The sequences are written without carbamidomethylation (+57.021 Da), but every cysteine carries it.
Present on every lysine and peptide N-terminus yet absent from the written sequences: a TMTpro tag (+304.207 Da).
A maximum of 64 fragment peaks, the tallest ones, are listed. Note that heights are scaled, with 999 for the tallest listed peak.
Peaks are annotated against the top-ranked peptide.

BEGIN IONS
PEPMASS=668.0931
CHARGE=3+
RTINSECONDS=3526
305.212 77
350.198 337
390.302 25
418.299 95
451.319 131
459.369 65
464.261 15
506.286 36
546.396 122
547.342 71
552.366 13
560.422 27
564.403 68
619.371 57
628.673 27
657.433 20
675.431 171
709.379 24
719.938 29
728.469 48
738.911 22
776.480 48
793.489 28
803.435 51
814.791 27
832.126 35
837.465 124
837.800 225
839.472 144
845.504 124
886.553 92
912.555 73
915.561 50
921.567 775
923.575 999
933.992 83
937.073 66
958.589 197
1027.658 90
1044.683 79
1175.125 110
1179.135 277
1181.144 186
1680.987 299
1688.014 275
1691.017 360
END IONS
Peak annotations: 451.319 [y1 +K]; 564.403 [y2 +L]; 1044.683 [y6]; 728.469 [y10^2]; 418.299 [b1 +L]; 547.342 [b2 +E]; 845.504 [b5 +QLG]; 958.589 [b6 +I]; 719.938 [b10^2]; 776.480 [b11^2 +L]; 546.396 [y2-H2O]; 1027.658 [y6-NH3]; 390.302 [a1]; 305.212 [intact tag]
Top candidate: LEQLGIPRQVLK (firm, 99%)
Mods: only the fixed ones; Error: -1.1 ppm; Explained intensity: 19%; Backbone bonds with an ion: 6 of 11; Source protein: Rho GTPase-activating protein 1 (ARHGAP1, Q07960); Protein's organism: Homo sapiens; Observed mass: 2001.257 Da; Order taken from the database: Q3-G5, P7-V10

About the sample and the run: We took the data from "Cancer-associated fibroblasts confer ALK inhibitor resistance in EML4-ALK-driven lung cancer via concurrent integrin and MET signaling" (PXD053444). Sample from Homo sapiens. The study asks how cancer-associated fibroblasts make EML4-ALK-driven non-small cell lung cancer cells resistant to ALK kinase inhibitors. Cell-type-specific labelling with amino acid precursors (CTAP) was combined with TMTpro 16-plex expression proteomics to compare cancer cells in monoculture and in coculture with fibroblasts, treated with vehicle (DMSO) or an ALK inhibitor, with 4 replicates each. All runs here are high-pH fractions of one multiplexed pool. Sample conditions: run type: fraction series; extract: whole proteome (no phospho-enrichment); tmt channels: vehicle (DMSO) or ALK inhibitor (AL1), monoculture or coculture with fibroblasts, 4 replicates each; fraction: 02. Protein cleavage by trypsin. Spectrometer: Q Exactive.